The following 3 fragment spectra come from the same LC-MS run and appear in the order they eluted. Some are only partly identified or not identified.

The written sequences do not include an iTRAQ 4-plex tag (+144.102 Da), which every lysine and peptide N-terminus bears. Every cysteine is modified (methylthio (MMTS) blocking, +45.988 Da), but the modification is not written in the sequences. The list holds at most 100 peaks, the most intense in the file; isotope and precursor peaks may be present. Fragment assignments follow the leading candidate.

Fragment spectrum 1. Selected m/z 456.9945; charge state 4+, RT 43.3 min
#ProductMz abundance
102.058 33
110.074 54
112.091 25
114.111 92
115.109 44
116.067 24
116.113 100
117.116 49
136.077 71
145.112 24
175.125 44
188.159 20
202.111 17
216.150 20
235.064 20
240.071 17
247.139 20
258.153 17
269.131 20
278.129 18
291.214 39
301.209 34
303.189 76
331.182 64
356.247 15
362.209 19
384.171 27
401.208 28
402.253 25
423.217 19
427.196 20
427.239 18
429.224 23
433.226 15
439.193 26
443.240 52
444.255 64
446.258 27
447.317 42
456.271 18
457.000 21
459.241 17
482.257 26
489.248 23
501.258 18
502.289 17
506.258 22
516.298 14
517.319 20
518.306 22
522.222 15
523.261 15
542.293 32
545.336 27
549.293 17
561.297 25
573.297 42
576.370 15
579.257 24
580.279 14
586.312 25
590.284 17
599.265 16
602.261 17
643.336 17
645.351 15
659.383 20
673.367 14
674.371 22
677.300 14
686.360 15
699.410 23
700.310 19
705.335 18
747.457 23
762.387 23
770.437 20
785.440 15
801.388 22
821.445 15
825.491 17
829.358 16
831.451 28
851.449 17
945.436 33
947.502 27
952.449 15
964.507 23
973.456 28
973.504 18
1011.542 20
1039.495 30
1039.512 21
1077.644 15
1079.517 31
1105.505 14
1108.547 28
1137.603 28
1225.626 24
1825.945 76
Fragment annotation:
- 114.111: reporter
- 115.109: reporter
- 116.113: reporter
- 117.116: reporter
- 136.077: Imm-Y
- 444.255: b3
- 447.317: y2
- 457.000: precursor^4+
- 573.297: b4
- 576.370: y3
- 964.507: y6-NH3
- 973.456: b7
Candidate peptides: {"GEIERDEYLEKR": "tentative, 60%", "something unlisted": "tentative, 40%"}

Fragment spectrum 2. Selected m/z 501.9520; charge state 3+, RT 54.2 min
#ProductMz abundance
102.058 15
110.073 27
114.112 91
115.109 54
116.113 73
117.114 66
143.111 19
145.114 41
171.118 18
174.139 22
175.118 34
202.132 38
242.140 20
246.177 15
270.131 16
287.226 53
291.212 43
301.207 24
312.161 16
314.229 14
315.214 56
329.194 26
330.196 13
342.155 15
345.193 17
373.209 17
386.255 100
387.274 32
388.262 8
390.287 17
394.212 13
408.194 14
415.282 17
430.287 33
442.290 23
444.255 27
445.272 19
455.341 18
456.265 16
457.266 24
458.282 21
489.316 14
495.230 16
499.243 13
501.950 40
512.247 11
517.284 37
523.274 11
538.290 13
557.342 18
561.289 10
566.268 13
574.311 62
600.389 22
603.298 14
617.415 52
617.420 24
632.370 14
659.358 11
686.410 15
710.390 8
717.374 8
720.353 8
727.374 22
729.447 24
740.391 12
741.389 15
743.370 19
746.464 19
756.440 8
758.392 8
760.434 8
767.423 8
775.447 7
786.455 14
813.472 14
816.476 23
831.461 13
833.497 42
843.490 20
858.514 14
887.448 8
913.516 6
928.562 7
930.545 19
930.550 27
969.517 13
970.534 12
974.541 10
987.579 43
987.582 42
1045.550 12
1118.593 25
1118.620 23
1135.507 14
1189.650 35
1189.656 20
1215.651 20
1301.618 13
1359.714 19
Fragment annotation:
- 114.112: reporter
- 115.109: reporter
- 116.113: reporter
- 117.114: reporter
- 174.139: a1
- 175.118: y1
- 202.132: b1
- 287.226: a2
- 315.214: b2
- 386.255: b3
- 430.287: y2-NH3
- 457.266: y7-NH3^2+
- 517.284: b4
- 574.311: b5
- 600.389: y4-NH3
- 617.420: y4
- 729.447: y5-NH3
- 740.391: b7-H2O
- 746.464: y5
- 756.440: int(PSEGLK)
- 758.392: b7
- 816.476: y6-NH3
- 833.497: y6
- 887.448: b8
- 913.516: y7-NH3
- 930.550: y7
- 970.534: y8-NH3
- 987.579: y8
- 1118.620: y9
- 1189.650: y10
Candidate peptides: {"GIAMGPSEGLKR": "confident, 99%"}
Modified residues: only the fixed ones | Elemental formula: C59[13C]6H114N18[15N]2O18S | Protein match: ATP synthase subunit beta (atpD, A0A2W1K1F3) | Protein positions: 60-71

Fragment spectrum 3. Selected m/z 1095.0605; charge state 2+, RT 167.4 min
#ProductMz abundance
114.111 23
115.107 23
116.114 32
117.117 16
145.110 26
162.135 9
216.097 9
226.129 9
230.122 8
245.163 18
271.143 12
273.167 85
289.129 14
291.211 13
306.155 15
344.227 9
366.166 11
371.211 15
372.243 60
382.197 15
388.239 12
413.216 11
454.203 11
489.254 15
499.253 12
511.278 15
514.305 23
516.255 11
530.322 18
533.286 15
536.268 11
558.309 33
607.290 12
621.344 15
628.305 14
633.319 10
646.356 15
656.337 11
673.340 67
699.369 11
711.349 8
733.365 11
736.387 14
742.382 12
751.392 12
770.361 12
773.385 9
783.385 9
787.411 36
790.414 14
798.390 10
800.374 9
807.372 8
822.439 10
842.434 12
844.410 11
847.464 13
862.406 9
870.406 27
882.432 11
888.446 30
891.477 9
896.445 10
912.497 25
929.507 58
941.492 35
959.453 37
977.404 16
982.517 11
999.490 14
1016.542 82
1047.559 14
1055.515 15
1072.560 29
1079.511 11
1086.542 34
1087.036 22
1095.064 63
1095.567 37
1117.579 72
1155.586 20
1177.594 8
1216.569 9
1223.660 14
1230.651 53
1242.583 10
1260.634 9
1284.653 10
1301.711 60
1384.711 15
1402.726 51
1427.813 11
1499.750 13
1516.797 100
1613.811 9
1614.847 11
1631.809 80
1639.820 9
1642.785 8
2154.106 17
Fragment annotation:
- 114.111: reporter
- 115.107: reporter
- 116.114: reporter
- 117.117: reporter
- 145.110: whole tag
- 216.097: int(NT)
- 273.167: b1
- 289.129: y2-NH3
- 306.155: y2
- 372.243: b2
- 516.255: y4-NH3
- 530.322: a3
- 533.286: y4
- 558.309: b3
- 646.356: y5
- 673.340: b4
- 770.361: b5-NH3
- 870.406: b6-H2O
- 888.446: b6
- 929.507: y7
- 959.453: b7
- 999.490: y8-NH3
- 1016.542: y8
- 1055.515: b8-NH3
- 1072.560: b8
- 1086.542: precursor-NH3^2+
- 1087.036: precursor-NH3^2+ isotope
- 1095.064: precursor^2+
- 1095.567: precursor^2+ isotope
- 1117.579: y9
- 1155.586: b9-H2O
- 1230.651: y10
- 1260.634: b10
- 1284.653: y11-NH3
- 1301.711: y11
- 1384.711: y12-H2O
- 1402.726: y12
- 1499.750: y13-NH3
- 1516.797: y13
- 1613.811: y14-H2O
- 1631.809: y14
- 1639.820: b13-NH3
Candidate peptides: {"QVWDNTALTSPWLNLMR": "confident, 99%"}
Modified residues: only the fixed ones | Elemental formula: C96[13C]3H153N26[15N]O27S | Protein match: Transcriptional initiation protein Tat (DN052_12940, A0A2W1K142) | Protein positions: 101-117

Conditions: Biological source: Acidithiobacillus ferrooxidans ATCC 53993. Cells washed, sonicated; proteins precipitated, reduced (TCEP), alkylated (MMTS), trypsin-digested, iTRAQ 4-plex labelled (114 control, 115 adapted 100 mM CdSO4, 116 75 mM CdSO4 shock), pooled; nanoLC C18 250 min gradient, TripleTOF 5600 IDA. Recorded for this sample: strain: ATCC 53993; material: cells; itraq mix: control (114), adapted to 100 mM CdSO4 (115), 60 min shock in 75 mM CdSO4 (116). The proteins had been digested by trypsin. The instrument used was TripleTOF 5600.